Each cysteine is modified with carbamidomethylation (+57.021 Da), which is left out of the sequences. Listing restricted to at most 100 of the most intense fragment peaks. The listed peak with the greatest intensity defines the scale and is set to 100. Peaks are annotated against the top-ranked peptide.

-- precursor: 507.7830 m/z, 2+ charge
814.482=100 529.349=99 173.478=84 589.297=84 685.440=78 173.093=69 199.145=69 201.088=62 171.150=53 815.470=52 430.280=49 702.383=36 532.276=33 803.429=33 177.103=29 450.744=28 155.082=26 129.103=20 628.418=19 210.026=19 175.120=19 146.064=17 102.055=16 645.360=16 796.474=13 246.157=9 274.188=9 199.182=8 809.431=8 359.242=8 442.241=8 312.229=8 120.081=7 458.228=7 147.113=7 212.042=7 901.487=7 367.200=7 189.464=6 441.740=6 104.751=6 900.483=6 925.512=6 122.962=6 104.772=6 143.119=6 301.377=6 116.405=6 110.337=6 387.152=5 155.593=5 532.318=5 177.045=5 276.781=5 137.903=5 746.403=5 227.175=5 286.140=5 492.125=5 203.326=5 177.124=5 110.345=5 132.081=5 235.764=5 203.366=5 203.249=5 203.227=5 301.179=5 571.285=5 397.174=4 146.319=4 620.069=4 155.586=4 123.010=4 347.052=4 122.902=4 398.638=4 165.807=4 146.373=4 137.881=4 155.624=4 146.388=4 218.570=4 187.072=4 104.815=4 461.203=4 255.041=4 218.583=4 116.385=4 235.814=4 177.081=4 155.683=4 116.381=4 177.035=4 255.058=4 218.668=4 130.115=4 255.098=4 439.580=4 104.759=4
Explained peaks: 814.482 -> y(8), 529.349 -> y(5), 685.440 -> y(7), 173.093 -> a(2), 201.088 -> b(2), 430.280 -> y(4), 628.418 -> y(6), 175.120 -> y(1), 102.055 -> immonium E, 796.474 -> y(8)-H2O, 246.157 -> y(2), 359.242 -> y(3), 925.512 -> y(9)-H2O, 387.152 -> b(4), 286.140 -> internal EGV
Putative peptide: AEEGVVALAR - 99%
Modifications: none
Intensity explained: 37%
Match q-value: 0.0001
From protein: Glycolate oxidase, subunit GlcD, putative (DVU_0390, Q72F25)
Taxon: Nitratidesulfovibrio vulgaris
Precursor neutral mass: 1013.551 Da
Likely interfering peptide: VVIIGPSGSGK [z=2] - 147.113 -> y(1), 199.145 -> b(2), 312.229 -> b(3), 532.276 -> y(6), 589.297 -> y(7), 702.383 -> y(8), 815.470 -> y(9)

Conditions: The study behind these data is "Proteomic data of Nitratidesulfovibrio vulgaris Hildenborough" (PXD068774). Source species: Nitratidesulfovibrio vulgaris str. Hildenborough. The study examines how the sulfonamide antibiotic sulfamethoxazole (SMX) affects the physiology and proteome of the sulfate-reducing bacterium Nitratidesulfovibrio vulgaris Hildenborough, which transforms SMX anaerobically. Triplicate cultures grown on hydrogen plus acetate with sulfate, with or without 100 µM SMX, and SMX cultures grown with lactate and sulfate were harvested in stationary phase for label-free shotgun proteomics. The sample: strain: Hildenborough DSM 644; material: whole cell pellet; treatment: no sulfamethoxazole; dose: 0 µM; medium: hydrogen, acetate, sulfate; time: day 31, late stationary phase; extract: tryptic digest of crude extract. The proteins underwent trypsin digestion. Acquisition details: instrument Orbitrap Fusion, fragmentation HCD.